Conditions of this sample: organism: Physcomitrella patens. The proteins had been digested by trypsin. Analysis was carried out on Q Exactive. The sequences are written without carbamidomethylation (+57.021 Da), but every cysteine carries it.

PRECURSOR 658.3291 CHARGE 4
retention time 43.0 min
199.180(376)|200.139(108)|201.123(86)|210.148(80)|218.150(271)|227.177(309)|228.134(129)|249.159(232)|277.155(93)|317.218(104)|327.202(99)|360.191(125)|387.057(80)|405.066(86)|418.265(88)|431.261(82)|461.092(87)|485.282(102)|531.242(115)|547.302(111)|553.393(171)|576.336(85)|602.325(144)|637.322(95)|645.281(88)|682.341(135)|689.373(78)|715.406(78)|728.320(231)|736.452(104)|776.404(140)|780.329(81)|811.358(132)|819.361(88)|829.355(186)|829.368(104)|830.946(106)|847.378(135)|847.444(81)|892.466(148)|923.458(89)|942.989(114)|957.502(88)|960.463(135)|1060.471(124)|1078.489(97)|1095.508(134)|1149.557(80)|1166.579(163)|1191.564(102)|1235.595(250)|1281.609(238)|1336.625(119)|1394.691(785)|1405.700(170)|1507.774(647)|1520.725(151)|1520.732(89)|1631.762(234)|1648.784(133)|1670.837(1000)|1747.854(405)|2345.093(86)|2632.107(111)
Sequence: SKDAENTTLYILDRFDGDSATVAK, secure, 98%
Formula: C113H180N30O42
Error: +0.1 ppm
Cleavages seen: 13 of 23
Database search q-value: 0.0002
Precursor neutral mass: 2629.287 Da
Order not shown by the fragments: S1-E5, R14-D18, S19-A20, A23-K24
Ion assignments:
int(IL-CO): 199.180
y2-H2O: 200.139
y2-NH3: 201.123
y2: 218.150
int(IL): 227.177
int(LY-CO): 249.159
int(LY): 277.155
y3: 317.218
y4: 418.265
b5: 531.242
y6: 576.336
b6: 645.281
b7-H2O: 728.320
b8-H2O: 829.368
b8: 847.378
y16^2: 892.466
y17^2: 942.989
b9: 960.463
y11-NH3: 1149.557
y11: 1166.579
y12: 1281.609
y13: 1394.691
y14: 1507.774
y15: 1670.837